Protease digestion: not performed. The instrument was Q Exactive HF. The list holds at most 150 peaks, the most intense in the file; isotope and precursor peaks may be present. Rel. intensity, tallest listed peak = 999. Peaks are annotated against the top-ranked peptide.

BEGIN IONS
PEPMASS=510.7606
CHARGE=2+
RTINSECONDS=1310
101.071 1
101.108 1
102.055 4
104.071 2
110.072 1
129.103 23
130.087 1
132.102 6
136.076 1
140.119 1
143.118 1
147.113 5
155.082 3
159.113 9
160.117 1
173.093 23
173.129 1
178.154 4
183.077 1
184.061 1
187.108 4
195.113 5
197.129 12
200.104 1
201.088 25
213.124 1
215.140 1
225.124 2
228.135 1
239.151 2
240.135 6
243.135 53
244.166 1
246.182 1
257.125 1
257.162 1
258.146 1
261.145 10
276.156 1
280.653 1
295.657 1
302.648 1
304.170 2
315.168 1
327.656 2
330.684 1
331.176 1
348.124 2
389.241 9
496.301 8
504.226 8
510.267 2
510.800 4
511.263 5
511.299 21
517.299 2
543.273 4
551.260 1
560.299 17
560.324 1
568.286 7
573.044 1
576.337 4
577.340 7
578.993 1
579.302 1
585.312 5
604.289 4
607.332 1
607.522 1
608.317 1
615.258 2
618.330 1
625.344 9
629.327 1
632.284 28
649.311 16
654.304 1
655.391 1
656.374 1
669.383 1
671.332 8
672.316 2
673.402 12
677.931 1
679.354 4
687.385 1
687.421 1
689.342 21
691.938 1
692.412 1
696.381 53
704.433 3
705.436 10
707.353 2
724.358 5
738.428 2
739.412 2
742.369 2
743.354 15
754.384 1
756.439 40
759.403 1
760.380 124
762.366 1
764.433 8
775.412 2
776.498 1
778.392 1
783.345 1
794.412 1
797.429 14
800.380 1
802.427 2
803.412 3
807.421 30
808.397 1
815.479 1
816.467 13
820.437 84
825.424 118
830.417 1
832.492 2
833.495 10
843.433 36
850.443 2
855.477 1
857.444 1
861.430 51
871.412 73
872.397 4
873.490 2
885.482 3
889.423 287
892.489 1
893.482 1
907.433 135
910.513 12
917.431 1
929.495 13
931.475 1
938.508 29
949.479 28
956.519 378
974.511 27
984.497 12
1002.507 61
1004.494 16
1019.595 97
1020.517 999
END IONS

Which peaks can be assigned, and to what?
101.071 [imm(Q)], 101.108 [imm(K)], 102.055 [imm(E)], 132.102 [y1], 173.093 [a2], 183.077 [b2-H2O], 201.088 [b2], 243.135 [y2-H2O], 261.145 [y2], 348.124 [b3], 389.241 [y3], 504.226 [b4], 517.299 [y4], 560.299 [internal M(ox)RQK], 568.286 [b5-CH4SO], 604.289 [a5], 615.258 [b5-NH3], 632.284 [b5], 655.391 [y5-H2O], 656.374 [y5-NH3], 673.402 [y5], 696.381 [b6-CH4SO], 742.369 [b6-H2O], 743.354 [b6-NH3], 756.439 [y6-CH4SO], 760.380 [b6], 802.427 [y6-H2O], 803.412 [y6-NH3], 820.437 [y6], 825.424 [b7-CH4SO], 861.430 [a7], 871.412 [b7-H2O], 872.397 [b7-NH3], 885.482 [y7-CH4SO], 889.423 [b7], 931.475 [y7-H2O], 949.479 [y7], 1020.517 [parent]

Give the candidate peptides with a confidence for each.
AEM(ox)RQKEI - 99%